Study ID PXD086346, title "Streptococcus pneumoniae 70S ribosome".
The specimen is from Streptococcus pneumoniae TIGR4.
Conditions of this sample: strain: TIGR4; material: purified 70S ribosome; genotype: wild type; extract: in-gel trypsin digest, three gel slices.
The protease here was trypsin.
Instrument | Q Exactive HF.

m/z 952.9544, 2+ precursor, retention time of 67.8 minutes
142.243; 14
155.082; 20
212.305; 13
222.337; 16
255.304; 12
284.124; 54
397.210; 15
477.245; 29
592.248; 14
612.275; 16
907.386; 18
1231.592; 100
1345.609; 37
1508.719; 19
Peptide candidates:
#1 GPELYNPLNSVEDSTNR (90%)
Modified residues: none | Chemical formula: C80H125N23O31 | Calculated mass: 1903.8912 Da | Mass error: +1.6 ppm | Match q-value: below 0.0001 | From protein: Penicillin-binding protein 2a (pbp2a, Q8DNB6) | Order not fixed by the main ion series: G1-P2, P7-D13, S14-R17
What each peak is: b2+ (155.082), b3+ (284.124), b4+ (397.210), y4+ (477.245), y11+ (1231.592), y12+ (1345.609), y13+ (1508.719)